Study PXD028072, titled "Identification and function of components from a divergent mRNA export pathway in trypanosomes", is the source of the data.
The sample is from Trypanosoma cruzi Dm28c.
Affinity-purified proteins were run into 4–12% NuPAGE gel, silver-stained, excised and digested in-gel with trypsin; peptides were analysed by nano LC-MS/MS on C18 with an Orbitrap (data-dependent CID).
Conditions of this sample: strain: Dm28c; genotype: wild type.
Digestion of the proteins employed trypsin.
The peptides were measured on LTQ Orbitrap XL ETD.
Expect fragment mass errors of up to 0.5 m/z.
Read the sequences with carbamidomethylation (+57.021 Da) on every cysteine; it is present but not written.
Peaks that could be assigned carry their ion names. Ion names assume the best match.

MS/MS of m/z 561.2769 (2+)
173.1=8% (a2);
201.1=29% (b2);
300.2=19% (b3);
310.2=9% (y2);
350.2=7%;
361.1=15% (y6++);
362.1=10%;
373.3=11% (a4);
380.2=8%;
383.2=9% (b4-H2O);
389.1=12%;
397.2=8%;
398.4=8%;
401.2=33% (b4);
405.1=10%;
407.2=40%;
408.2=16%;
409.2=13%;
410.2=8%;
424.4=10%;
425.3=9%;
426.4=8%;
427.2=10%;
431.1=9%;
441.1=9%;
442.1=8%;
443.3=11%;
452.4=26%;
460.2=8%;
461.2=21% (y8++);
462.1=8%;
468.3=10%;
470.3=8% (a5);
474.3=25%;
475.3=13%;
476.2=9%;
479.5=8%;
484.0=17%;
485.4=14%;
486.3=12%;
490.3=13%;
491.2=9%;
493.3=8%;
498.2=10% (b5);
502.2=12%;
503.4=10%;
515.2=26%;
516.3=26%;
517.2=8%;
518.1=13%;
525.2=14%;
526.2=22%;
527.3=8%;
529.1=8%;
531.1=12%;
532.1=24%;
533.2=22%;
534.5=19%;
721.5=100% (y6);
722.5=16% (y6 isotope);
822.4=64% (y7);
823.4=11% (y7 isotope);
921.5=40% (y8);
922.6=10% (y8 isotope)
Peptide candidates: {"AEVTPENAYK": "99%"}
Mods: none
Calculated mass: 1120.5401 Da
Mass error: -0.7 ppm
Intensity explained: 40%
Cleavages seen: 5 of 9
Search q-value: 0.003
From protein: Malic enzyme (TCDM_00813, V5DSI1)
Residues: 418-427
Stretches of unproven order: A1-E2, E6-A8, Y9-K10